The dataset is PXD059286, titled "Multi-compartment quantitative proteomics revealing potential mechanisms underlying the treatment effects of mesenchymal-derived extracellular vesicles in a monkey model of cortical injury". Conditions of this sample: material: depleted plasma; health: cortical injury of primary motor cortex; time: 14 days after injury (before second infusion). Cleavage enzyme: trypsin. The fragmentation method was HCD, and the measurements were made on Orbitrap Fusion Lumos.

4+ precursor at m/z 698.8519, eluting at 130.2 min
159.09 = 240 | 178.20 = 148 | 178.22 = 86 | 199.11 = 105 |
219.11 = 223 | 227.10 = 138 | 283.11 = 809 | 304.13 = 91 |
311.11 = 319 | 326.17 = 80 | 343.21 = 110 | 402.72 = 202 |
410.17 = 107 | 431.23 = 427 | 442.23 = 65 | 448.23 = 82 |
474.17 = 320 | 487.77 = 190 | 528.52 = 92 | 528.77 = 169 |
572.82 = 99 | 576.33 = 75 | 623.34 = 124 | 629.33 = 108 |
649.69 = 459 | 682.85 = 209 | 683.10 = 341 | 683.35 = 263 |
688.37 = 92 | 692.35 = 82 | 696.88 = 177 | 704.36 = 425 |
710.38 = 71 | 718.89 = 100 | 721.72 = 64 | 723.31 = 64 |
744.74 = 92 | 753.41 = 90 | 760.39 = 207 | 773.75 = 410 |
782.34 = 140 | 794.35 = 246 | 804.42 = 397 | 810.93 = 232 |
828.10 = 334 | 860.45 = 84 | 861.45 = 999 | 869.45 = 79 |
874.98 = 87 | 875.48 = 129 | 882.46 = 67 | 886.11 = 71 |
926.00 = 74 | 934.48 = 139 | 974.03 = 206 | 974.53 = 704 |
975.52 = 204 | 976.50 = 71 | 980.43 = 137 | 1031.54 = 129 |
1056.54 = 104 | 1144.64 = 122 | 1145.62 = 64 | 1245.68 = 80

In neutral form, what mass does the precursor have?
2791.378 Da. Working: subtract the proton mass 1.00728 from the m/z, then multiply by 4.

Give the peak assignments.
- y7+, 861.45
- a2+, 283.11
- y8+, 974.53
- y17+++, 649.69
- y7++, 431.23
- y21+++, 773.75
- y6+, 804.42
- parent-CH4SO++++ isotope, 683.10
- y22+++, 828.10
- b3+, 474.17
- b2+, 311.11
- parent-CH4SO++++ 2nd isotope, 683.35
- y14++, 810.93
- parent-CH4SO++++, 682.85
- y17++, 974.03
- y6++, 402.72
- y8++, 487.77
- y12++, 696.88
- b7-CH4SO+, 782.34
- y15++ isotope, 875.48
- y18++, 1031.54
- y11++, 623.34
- y10+, 1144.64
- b3-CH4SO+, 410.17
- internal PT, 199.11
- y10++, 572.82
- y20+++, 744.74
- y12-NH3++, 688.37
- y13++, 753.41
- y15++, 874.98
- y3+, 448.23
- y11+, 1245.68
- y4+, 576.33
- y23+++, 882.46
- internal DPTK, 442.23

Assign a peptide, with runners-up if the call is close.
M(ox)YYSAVDPTKDIFTGLIGPMKIC(cam)R
How sure: 0.99
Not ruled out: none found

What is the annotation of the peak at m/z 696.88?
m/z 696.88 = y12++; the last 12 residues (FTGLIGPMKICR), charge 2+.

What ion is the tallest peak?
You are looking at y7+ at m/z 861.45, which corresponds to the last 7 residues (GPMKICR), charge 1+.

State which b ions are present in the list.
b2 and b3.